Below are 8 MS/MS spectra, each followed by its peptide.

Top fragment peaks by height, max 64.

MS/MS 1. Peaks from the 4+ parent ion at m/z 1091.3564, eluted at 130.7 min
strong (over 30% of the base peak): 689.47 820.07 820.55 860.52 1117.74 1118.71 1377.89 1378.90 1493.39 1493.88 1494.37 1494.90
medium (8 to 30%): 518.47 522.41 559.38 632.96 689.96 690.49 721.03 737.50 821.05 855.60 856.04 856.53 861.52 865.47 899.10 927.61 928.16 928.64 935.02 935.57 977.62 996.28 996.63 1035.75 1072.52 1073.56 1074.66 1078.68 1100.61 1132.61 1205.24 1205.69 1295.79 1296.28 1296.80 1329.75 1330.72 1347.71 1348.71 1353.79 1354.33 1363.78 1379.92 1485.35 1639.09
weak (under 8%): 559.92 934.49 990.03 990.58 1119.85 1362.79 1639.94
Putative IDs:
1. (itraq8)-ASPATQPPPLLPPSNPGPDATVVGSAPTPLLPPSATAAAK(itraq8) (0.90)
Annotated peaks: y2 522.41, y9²⁺ 559.38, b11²⁺ 689.47, y12²⁺ 721.03, y14²⁺ 820.07, y15²⁺ 855.60, b6 860.52, b6 13C 861.52, y16²⁺ 899.10, y17²⁺ 927.61, y9-NH3 1100.61, y9 1117.74, y9 13C 1118.71, b22²⁺ 1205.69, y25²⁺ 1295.79, b26-H2O²⁺ 1353.79, b26²⁺ 1362.79, b11 1377.89, b11 13C 1378.90, y29²⁺ 1493.39, y14 1639.09, y14 13C 1639.94

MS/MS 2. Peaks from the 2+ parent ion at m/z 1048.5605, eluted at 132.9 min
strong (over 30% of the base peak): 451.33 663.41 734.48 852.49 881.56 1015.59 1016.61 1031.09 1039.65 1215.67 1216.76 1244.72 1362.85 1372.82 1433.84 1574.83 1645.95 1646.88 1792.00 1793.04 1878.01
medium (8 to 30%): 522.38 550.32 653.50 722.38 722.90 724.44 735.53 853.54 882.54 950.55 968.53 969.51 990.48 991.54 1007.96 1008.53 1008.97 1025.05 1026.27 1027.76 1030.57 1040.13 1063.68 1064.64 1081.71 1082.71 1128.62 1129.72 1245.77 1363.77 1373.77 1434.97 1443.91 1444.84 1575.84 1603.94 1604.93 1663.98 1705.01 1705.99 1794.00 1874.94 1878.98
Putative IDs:
1. (itraq8)-STGLAFSLYQAMAK(itraq8) (0.99)
Annotated peaks: y1 451.33, y2 or a3 522.38, b3 550.32, y3 653.50, b4 663.41, y4 724.44, b5 734.48, b5 13C 735.53, y5 852.49, b6 881.56, b6 13C 882.54, b7-H2O 950.55, b7 968.53, b7 13C 969.51, y6 1015.59, y6 13C 1016.61, precursor-H2O²⁺ 1039.65, b8-H2O 1063.68, b8-H2O 13C 1064.64, b8 1081.71, b8 13C 1082.71, y7 1128.62, y7 13C 1129.72, y8 1215.67, y8 13C 1216.76, b9 1244.72, b9 13C 1245.77, y9 1362.85, y9 13C 1363.77, b10 1372.82, b10 13C 1373.77, y10 1433.84, y10 13C 1434.97, b11 1443.91, b11 13C 1444.84, b12 1574.83, b12 13C 1575.84, y12 1603.94, y12 13C 1604.93, b13 1645.95, b13 13C 1646.88, y13 1705.01, y13 13C 1705.99

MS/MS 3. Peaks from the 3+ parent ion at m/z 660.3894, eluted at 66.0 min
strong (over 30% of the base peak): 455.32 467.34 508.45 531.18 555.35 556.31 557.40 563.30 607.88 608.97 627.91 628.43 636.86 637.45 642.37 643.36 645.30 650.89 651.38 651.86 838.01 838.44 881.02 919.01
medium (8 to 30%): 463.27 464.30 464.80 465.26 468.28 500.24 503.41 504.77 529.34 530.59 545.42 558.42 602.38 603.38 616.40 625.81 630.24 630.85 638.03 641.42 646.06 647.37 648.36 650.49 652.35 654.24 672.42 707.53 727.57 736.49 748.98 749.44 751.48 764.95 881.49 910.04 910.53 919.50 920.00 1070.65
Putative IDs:
1. (itraq8)-GK(itraq8)DSLYAQGK(itraq8) (0.95)
Annotated peaks: b3²⁺ 455.32, y2 508.45, b5²⁺ 555.35, b6²⁺ 636.86, b7²⁺ 672.42, y4 707.53, b8-H2O²⁺ 727.57, b8²⁺ 736.49, b9²⁺ 764.95, a3 881.49, y7 1070.65

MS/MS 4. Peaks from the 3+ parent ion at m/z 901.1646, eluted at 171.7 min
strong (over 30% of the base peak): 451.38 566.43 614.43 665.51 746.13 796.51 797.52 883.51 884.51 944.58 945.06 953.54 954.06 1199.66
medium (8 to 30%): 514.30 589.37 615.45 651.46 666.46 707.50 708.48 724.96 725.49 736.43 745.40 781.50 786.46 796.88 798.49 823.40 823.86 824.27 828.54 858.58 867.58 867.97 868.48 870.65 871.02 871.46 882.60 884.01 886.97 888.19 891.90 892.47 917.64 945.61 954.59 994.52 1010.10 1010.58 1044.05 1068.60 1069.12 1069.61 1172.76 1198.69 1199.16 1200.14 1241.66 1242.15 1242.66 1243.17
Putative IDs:
1. (itraq8)-LQALQSQVEFLEQSMVDK(itraq8) (0.90)
Annotated peaks: y1 451.38, y2 566.43, a3 589.37, b9²⁺ 651.46, y3 665.51, y3 13C 666.46, b10²⁺ 724.96, b11²⁺ 781.50, y4 796.51, b5 858.58, y5 883.51, a6 917.64, b14-H2O²⁺ 944.58, b14²⁺ 953.54, y6-NH3 994.52, b15-H2O²⁺ 1010.10, b16²⁺ 1068.60, b8 1172.76

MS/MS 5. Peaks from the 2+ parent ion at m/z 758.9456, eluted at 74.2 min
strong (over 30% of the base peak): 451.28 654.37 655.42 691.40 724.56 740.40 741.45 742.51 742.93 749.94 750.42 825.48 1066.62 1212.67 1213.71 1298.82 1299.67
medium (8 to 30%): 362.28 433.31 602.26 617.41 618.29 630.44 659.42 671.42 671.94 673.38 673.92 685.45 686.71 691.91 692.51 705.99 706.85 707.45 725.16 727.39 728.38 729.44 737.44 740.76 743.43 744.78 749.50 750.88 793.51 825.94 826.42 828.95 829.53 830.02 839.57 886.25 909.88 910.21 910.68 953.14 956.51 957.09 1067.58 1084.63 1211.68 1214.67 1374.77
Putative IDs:
1. (itraq8)-GASGTFQLK(itraq8) (0.90)
Annotated peaks: b1 362.28, b2 433.31, y1 451.28, precursor-H2O²⁺ 749.94, b6 825.48, y4 839.57, b8 1066.62, b8 13C 1067.58, y7 1084.63

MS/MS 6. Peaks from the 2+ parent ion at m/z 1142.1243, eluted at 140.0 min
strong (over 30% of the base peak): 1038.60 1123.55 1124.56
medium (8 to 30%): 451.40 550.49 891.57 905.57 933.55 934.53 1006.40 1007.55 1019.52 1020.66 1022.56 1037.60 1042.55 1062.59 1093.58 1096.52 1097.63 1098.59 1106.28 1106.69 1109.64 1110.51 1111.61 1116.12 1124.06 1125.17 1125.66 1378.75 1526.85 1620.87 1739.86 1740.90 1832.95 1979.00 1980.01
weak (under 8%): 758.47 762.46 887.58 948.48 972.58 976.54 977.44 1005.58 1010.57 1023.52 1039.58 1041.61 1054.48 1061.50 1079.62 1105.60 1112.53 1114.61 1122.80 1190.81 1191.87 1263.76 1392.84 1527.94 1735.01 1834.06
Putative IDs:
1. (itraq8)-NLTEEMAGLDEIIVK(itraq8) (0.90)
Annotated peaks: y1 451.40, y2 550.49, b4 762.46, y5-H2O 887.58, b5 891.57, y5 905.57, b6-NH3 1005.58, y6 1020.66, b6 1022.56, b6 13C 1023.52, b7 1093.58, y8 1190.81, y8 13C 1191.87, b9 1263.76, b10 1378.75, y10 1392.84, b12 1620.87, y13-NH3 1735.01, b14 1832.95, b14 13C 1834.06

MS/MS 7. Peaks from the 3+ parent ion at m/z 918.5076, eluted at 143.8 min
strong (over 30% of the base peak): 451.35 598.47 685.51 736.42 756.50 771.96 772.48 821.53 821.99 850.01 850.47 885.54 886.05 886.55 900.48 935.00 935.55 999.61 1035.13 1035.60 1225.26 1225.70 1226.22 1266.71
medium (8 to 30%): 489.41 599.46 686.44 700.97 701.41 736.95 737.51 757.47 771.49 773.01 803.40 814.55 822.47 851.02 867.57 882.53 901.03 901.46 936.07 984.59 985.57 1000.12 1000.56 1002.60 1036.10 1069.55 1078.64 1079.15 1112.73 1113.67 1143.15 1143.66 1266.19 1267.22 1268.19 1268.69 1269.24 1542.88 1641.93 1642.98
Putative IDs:
1. (itraq8)-LAPITSDPTEAAAVGAVEASFK(itraq8) (0.90)
Annotated peaks: y1 451.35, b2 489.41, y2 598.47, y2 13C 599.46, y3 685.51, y3 13C 686.44, b11²⁺ 700.97, b12²⁺ 736.42, y4 756.50, y4 13C 757.47, b13²⁺ 771.96, b14²⁺ 821.53, b15²⁺ 850.01, y5-H2O or y15-H2O²⁺ 867.57, y5 885.54, b17²⁺ 935.00, y6 984.59, y6 13C 985.57, b18²⁺ 999.61, b7 1002.60, b19²⁺ 1035.13, b20²⁺ 1078.64, y8 1112.73, y8 13C 1113.67, b21-H2O²⁺ 1143.15, b13 1542.88, b14 1641.93, b14 13C 1642.98

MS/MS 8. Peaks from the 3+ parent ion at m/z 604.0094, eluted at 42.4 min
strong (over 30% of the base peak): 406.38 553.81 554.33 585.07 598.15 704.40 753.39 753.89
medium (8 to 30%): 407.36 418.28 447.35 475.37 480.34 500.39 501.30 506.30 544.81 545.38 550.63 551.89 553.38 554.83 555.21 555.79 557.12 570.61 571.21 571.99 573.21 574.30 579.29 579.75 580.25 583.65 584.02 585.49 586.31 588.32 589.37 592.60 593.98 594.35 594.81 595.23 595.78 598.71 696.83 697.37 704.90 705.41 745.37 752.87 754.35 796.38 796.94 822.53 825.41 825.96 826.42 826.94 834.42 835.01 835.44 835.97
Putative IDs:
1. (itraq8)-LGNDFHTNK(itraq8)R (0.98)
Annotated peaks: b1 418.28, a2 447.35, b2 475.37, y5²⁺ 480.34, y6²⁺ 553.81, precursor-H2O³⁺ 598.15, y9²⁺ 696.83, b4 704.40, y4 822.53

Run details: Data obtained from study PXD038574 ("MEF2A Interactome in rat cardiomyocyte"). Taxon: Rattus norvegicus. Recorded for this sample: strain: Sprague Dawley; material: primary neonatal cardiomyocytes; treatment: anti-Flag immunoprecipitation; medium: DMEM/F12 with 10% fetal bovine serum; mixed conditions: 3 Flag-MEF2A transfected and 3 non-transfected control IPs. The enzyme used for digestion was trypsin. MS instrument: Orbitrap Fusion | fragmentation: CID. MS2 resolution: low (0.5 m/z tolerance).